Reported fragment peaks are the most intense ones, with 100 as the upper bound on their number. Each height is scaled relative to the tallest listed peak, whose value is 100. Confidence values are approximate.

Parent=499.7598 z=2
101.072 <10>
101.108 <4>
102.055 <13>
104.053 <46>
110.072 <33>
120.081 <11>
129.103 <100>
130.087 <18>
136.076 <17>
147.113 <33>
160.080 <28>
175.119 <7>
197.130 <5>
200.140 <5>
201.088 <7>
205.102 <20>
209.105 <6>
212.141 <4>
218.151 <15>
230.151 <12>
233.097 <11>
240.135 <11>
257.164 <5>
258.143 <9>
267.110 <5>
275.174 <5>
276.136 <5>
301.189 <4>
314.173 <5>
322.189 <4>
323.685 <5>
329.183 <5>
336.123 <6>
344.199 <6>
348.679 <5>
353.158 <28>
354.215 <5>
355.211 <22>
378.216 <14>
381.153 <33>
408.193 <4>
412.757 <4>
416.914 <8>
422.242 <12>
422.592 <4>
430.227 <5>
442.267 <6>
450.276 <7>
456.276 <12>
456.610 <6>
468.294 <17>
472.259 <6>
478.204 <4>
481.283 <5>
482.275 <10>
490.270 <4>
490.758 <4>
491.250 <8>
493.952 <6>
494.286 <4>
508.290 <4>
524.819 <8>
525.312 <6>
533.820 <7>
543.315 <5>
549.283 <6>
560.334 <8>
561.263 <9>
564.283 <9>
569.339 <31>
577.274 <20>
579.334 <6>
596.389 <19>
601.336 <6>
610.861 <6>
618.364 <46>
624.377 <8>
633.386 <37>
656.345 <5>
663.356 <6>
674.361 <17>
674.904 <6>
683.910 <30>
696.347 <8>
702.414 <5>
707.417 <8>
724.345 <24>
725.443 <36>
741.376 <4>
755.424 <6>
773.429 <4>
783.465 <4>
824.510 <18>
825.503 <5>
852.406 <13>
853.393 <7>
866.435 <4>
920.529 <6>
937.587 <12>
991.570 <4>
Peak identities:
m/z 147.113: y1 +K
m/z 275.174: y2 +Q
m/z 422.242: y3 +F
m/z 618.364: y5 +PV
m/z 755.424: y6 +H
m/z 378.216: y6++
m/z 381.153: b4
m/z 478.204: b5 +P
m/z 577.274: b6 +V
m/z 724.345: b7 +F
m/z 852.406: b8 +Q
m/z 129.103: y1-H2O
m/z 130.087: y1-NH3
m/z 257.164: y2-H2O
m/z 258.143: y2-NH3
m/z 601.336: y5-NH3
m/z 353.158: a4
m/z 549.283: a6
m/z 696.347: a7
m/z 490.758: precursor-H2O++
m/z 491.250: precursor-NH3++
m/z 344.199: internal-PVF
m/z 472.259: internal-PVFQ
m/z 101.072: imm. Q
m/z 101.108: imm. K
m/z 102.055: imm. E
m/z 110.072: imm. H
m/z 120.081: imm. F
Likeliest peptide: GGEHPVFQK
Confidence: secure
Mods: none
Calculated mass: 997.4981 Da
Protein match: Vitamin B12-dependent ribonucleotide reductase (DVU_3379, Q725P5)
Peptide ends: one end was not made by the enzyme

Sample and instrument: Organisms in this study: Nitratidesulfovibrio vulgaris str. Hildenborough and Methanococcus maripaludis S2. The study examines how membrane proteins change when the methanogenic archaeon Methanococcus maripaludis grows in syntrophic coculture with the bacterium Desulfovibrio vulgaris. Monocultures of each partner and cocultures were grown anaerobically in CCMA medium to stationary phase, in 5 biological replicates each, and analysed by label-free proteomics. The sample: material: whole cells; medium: CCMA medium, anaerobic, 37 °C; time: stationary phase. Digestion of the proteins employed trypsin. Fragmentation by HCD; spectra measured on Orbitrap Exploris 480.